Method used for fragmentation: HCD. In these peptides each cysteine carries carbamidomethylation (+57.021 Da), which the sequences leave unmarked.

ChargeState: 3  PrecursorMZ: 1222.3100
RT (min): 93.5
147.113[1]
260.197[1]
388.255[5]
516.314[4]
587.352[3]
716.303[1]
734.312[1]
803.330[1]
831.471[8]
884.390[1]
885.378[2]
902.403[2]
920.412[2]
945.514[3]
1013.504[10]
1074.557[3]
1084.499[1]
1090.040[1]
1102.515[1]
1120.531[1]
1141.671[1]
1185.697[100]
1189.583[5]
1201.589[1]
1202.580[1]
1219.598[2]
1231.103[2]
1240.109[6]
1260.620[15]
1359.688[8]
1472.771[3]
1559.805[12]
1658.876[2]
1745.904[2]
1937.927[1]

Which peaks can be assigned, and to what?
147.113 (y1 +K); 260.197 (y2 +L); 388.255 (y4 +GA); 516.314 (y5 +Q); 587.352 (y6 +A); 831.471 (y8 +PF); 945.514 (y9 +N); 1074.557 (y10 +E); 1189.583 (y11 +D); 1260.620 (y12 +A); 1359.688 (y13 +V); 1472.771 (y14 +L); 1559.805 (y15 +S); 1658.876 (y16 +V); 1745.904 (y17 +S); 1090.040 (y22^2); 1240.109 (y25^2 +VSN); 1231.103 (y25-H2O^2)

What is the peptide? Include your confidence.
- ANRKLAKLYKVSNGAGTM[Oxidation]SVSLVADENPFAQGALK - probable

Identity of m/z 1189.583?
What appears at m/z 1189.583 is y11, namely the last 11 residues (DENPFAQGALK), charge 1+.

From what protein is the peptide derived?
Gelsolin (GSN, P06396), residues 293 to 327.

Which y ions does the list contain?
y1, y2, y4, y5, y6, y8, y9, y10, y11, y12, y13, y14, y15, y16, y17, y22 and y25.

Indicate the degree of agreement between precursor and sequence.
That is an error of -8.9 ppm, since the calculated m/z is 1222.3208.